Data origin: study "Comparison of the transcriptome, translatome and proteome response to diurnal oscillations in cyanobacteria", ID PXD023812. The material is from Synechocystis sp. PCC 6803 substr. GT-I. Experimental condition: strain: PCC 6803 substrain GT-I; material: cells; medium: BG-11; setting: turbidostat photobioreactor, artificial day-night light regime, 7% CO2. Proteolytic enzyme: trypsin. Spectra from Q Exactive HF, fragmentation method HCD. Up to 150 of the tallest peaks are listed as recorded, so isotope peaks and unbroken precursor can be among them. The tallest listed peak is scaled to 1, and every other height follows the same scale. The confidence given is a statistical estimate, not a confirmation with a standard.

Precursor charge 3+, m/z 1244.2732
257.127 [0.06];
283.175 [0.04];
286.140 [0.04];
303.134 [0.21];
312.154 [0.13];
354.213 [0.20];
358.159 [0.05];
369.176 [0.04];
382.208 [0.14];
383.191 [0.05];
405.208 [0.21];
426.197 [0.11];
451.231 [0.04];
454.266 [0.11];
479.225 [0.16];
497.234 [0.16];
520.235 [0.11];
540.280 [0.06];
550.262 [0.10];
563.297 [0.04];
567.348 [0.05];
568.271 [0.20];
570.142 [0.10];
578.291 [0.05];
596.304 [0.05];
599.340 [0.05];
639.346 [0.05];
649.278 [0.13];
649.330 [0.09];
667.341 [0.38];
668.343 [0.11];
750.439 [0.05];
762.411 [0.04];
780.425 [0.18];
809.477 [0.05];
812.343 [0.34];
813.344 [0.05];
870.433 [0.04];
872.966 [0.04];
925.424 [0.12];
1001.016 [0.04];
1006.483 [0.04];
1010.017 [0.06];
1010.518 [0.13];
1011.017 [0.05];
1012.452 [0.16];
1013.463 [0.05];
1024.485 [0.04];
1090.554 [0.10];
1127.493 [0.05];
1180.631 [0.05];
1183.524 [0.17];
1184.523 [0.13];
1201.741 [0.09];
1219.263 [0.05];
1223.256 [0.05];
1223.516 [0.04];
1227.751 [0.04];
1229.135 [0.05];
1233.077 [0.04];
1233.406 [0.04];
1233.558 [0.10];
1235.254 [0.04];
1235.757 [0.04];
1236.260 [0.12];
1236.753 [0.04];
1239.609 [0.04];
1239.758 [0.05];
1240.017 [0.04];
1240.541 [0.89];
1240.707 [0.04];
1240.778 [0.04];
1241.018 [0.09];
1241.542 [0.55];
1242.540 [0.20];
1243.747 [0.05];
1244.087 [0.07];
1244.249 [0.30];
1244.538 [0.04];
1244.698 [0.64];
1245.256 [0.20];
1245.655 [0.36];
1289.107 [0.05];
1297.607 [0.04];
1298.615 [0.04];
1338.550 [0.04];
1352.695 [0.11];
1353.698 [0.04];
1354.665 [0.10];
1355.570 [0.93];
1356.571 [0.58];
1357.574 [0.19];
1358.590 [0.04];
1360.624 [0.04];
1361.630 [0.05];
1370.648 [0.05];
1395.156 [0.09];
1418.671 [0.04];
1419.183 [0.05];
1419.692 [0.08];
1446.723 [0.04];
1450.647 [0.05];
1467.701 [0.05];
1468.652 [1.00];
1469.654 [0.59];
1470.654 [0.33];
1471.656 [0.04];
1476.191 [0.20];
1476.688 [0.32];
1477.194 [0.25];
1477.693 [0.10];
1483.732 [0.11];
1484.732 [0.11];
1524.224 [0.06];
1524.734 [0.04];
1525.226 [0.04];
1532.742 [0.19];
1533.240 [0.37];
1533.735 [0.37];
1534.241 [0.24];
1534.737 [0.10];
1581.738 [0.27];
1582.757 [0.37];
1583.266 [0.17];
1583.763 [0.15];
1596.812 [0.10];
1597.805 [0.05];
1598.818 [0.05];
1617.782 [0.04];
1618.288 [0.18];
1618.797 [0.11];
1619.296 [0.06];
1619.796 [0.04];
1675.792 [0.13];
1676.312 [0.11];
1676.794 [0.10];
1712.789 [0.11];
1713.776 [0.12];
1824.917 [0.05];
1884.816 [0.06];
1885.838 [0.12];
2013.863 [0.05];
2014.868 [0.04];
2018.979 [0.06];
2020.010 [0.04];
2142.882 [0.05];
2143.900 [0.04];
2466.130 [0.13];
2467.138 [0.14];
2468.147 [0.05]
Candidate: AGGPVDAVIN[Deamidated]ELKPLLEEGDMIIDGGNSLYEDTER (confidence 98%)
Formula: C160H256N40O60S
Calculated monoisotopic mass: 3729.7931 Da
Precursor error: +1.2 ppm
Explained intensity: 61%
Source protein: 6-phosphogluconate dehydrogenase, decarboxylating (gnd, P52208)
Residues: 84-118
Organism: Synechocystis sp.
Stretches of unproven order: A1-V5, P14-E17, G19-D20, G26-N27, T33-R35
Ion assignments:
286.140 int. VDA
312.154 int. PVD
354.213 a5
358.159 int. IN[Deamidated]E
369.176 int. GPVD
382.208 b5
383.191 int. PVDA
405.208 y3
479.225 b6-H2O
497.234 b6
520.235 y4
540.280 a7
550.262 b7-H2O
568.271 b7
639.346 a8
649.278 y5
649.330 b8-H2O
667.341 b8
668.343 b8 isotope
762.411 b9-H2O
780.425 b9
812.343 y6
813.344 y6 isotope
925.424 y7
1001.016 b20-H2O++
1006.483 b11-H2O
1010.017 b20++
1010.518 b20++ isotope
1011.017 b20++ 2nd isotope
1012.452 y8
1013.463 y8 isotope
1024.485 b11
1183.524 y10
1184.523 y10 isotope
1223.516 y11-NH3
1233.558 y22++
1240.541 y11
1289.107 y23-NH3++
1297.607 y23++
1338.550 y12-NH3
1355.570 y12
1356.571 y12 isotope
1357.574 y12 2nd isotope
1418.671 y25++
1419.183 y25++ isotope
1419.692 y25++ 2nd isotope
1450.647 y13-H2O
1468.652 y13
1469.654 y13 isotope
1470.654 y13 2nd isotope
1471.656 y13 3rd isotope
1476.191 y26++
1476.688 y26++ isotope
1477.194 y26++ 2nd isotope
1477.693 y26++ 3rd isotope
1524.224 y27-NH3++
1524.734 y27-NH3++ isotope
1525.226 y27-NH3++ 2nd isotope
1532.742 y27++
1533.240 y27++ isotope
1533.735 y27++ 2nd isotope
1534.241 y27++ 3rd isotope
1581.738 y14
1617.782 y29++
1712.789 y15
1884.816 y17
2013.863 y18
2014.868 y18 isotope
2466.130 y22
2467.138 y22 isotope
2468.147 y22 2nd isotope